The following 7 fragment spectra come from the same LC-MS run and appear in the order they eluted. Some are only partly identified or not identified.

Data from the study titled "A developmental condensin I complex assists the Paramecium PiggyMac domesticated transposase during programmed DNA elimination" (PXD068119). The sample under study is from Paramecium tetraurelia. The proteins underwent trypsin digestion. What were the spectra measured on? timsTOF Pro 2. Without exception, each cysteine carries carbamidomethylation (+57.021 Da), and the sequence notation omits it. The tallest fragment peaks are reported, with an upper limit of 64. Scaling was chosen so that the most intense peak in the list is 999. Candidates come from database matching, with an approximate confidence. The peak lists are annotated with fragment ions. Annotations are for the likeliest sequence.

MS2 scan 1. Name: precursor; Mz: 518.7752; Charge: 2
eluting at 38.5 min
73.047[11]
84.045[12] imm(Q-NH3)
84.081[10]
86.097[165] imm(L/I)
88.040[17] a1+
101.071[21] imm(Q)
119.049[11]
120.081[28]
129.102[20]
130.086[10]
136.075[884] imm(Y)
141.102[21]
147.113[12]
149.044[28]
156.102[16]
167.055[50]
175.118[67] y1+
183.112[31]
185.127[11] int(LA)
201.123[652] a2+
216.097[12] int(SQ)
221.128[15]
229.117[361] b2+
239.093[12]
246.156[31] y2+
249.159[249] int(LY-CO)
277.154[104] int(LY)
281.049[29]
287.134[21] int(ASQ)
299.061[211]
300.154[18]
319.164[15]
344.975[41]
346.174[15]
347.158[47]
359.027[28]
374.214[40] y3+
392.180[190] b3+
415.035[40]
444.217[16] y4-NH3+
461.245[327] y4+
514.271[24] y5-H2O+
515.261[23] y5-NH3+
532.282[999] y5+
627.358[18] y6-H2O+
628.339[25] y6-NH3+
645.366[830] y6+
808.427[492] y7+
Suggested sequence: DLYLASQAR, probability 0.99
Theoretical neutral mass: 1035.5349 Da; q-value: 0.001; Order not shown by the fragments: D1-L2

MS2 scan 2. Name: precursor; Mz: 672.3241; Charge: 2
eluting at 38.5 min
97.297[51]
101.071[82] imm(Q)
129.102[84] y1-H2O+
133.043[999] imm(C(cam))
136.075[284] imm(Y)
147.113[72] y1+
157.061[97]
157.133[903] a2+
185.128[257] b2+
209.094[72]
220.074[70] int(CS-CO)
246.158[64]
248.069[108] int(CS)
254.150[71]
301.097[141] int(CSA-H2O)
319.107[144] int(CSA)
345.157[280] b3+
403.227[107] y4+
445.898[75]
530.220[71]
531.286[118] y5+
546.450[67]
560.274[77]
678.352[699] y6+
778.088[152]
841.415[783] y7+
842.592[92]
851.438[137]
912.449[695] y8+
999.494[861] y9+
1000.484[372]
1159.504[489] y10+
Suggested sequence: AICSAYFQNAAK, probability 0.99
Theoretical neutral mass: 1342.6340 Da; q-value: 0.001; Order not shown by the fragments: A1-I2, N9-A11

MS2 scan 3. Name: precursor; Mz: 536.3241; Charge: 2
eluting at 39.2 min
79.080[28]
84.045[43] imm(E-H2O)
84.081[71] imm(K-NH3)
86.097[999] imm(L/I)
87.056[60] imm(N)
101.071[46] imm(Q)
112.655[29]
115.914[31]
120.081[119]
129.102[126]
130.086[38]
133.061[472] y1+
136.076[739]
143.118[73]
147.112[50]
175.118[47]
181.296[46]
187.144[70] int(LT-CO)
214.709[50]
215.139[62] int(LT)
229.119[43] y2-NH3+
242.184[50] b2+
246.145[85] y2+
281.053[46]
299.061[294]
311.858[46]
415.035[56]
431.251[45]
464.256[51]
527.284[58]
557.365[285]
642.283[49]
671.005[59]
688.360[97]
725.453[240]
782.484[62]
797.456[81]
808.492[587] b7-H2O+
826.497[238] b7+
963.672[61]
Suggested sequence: KIILTEQIN, probability 0.90
Theoretical neutral mass: 1070.6336 Da; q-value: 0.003; Order not shown by the fragments: K1-I2, I3-Q7

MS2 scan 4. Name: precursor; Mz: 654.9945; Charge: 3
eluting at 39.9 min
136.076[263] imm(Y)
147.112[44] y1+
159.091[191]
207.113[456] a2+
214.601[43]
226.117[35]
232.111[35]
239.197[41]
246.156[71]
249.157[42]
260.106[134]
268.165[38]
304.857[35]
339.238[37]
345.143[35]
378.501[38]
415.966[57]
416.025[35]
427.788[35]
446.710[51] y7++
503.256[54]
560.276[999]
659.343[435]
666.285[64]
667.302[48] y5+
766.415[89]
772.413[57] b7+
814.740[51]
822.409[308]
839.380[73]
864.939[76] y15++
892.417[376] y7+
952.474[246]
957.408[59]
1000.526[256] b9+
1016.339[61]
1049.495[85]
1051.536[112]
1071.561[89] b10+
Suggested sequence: SFNGRPILDAPQQYNDK, probability 0.90
Theoretical neutral mass: 1961.9595 Da; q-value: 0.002; Order not shown by the fragments: S1-F2, N3-I7, L8-D9, P11-Q12, Q13-D16

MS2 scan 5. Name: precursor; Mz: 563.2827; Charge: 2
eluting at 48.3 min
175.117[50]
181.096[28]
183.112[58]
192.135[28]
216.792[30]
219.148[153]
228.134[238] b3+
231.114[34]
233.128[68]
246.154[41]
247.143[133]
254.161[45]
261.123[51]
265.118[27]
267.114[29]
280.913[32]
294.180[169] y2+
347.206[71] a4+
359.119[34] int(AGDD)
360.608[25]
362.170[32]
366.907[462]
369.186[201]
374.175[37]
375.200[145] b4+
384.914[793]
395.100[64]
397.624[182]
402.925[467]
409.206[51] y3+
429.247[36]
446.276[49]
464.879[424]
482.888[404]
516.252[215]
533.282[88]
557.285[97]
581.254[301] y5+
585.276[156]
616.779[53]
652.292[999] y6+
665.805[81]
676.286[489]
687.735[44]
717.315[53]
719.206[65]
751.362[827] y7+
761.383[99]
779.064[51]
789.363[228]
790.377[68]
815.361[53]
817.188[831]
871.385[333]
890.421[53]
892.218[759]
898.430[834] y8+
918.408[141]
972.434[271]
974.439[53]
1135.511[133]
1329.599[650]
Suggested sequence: AGVFVAGDDFK, probability 0.99
Theoretical neutral mass: 1124.5502 Da; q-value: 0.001; Order not shown by the fragments: A1-V3, G7-D8, F10-K11

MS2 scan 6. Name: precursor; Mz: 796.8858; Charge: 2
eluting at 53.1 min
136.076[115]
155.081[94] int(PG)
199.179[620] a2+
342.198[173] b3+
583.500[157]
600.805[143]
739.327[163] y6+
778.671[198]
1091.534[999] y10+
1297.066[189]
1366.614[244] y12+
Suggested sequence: IIDCPGVVFDSENK, probability 0.90
Theoretical neutral mass: 1591.7552 Da; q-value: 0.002; Order not shown by the fragments: P5-V8, F9-K14

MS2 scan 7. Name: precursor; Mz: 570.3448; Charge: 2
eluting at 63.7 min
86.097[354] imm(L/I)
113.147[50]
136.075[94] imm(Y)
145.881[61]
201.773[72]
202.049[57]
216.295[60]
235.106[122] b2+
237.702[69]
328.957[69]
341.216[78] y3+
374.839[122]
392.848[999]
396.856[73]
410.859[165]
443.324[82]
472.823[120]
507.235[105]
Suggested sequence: YAIQLPLPPK, probability 0.60